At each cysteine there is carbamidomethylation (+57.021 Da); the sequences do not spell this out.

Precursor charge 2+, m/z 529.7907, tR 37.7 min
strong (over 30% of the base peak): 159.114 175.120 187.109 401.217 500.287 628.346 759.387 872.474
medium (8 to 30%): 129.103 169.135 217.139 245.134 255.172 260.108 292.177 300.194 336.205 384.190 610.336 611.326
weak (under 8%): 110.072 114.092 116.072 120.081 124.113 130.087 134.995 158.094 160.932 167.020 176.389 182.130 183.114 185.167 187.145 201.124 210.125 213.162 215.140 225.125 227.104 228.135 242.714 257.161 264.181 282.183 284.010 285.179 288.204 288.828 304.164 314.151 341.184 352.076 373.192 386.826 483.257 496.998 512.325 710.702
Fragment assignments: 175.120: y1+, 304.164: y2+, 401.217: y3+, 500.287: y4+, 628.346: y5+, 759.387: y6+, 872.474: y7+, 187.109: b2+, 300.194: b3+, 158.094: y1-NH3+, 384.190: y3-NH3+, 483.257: y4-NH3+, 610.336: y5-H2O+, 282.183: b3-H2O+, 159.114: a2+, 185.167: int. VI-CO, 213.162: int. VI, 217.139: int. IM-CO, 227.104: int. PE, 228.135: int. QV, 245.134: int. IM, 260.108: int. MQ, 373.192: int. IMQ
Potential peptides:
* SVIMQVPER (confidence 99%)
Mods: none
Formula: C45H79N13O14S
Error: +7.4 ppm
Explained intensity: 79%
Cleavages seen: 7 of 8
Source protein: Mitochondrial fission factor (MFF, Q9GZY8)
Protein positions: 74-82
Species: Homo sapiens
Measured neutral mass: 1057.567 Da
Stretches of unproven order: S1-V2

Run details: The sample originates from Homo sapiens. MS/MS fragmentation: HCD.